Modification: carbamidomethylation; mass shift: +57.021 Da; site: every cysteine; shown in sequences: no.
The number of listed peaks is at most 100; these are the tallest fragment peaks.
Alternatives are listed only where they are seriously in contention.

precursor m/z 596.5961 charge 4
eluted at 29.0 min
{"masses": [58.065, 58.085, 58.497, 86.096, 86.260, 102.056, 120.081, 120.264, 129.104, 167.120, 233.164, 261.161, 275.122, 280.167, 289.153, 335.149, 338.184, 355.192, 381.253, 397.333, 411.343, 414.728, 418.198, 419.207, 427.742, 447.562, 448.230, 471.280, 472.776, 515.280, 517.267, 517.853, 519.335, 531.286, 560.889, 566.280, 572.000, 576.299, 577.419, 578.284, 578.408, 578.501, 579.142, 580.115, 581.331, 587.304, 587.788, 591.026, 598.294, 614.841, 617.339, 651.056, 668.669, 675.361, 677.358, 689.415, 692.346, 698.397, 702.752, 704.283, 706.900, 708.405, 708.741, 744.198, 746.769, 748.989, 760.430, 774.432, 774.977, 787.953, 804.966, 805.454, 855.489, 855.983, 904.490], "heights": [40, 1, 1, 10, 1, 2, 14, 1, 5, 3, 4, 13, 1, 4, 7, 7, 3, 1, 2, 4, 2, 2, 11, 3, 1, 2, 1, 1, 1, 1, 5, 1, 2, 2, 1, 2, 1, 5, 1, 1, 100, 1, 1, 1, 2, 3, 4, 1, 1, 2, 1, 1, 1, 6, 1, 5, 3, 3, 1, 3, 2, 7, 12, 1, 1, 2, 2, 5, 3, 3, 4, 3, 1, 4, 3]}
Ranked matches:
* FLGDIKTPVLAAFLHGISNNKK, probability 90%
Modifications: none | Elemental formula: C111H179N29O29 | Calculated mass: 2382.3424 Da | Error: +5.4 ppm | Intensity explained: 21% | Bond coverage: 7 of 21 | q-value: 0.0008 | Order taken from the database: F1-L2, G3-D4, I5-K6, P8-V9, L10-A11, A12-H15, G16-K22
Fragment assignments:
86.10  immonium L/I
120.08  immonium F
233.16  a2
261.16  b2
427.74  b8-18^2
614.84  y11^2
651.06  y18^3
698.40  y13-17^2
706.90  y13^2
708.41  y20^3
708.74  y20^3 13C
760.43  y7
804.97  y15^2
855.49  y16^2

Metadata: Protein digestion was performed with trypsin. Fragmentation technique: CID.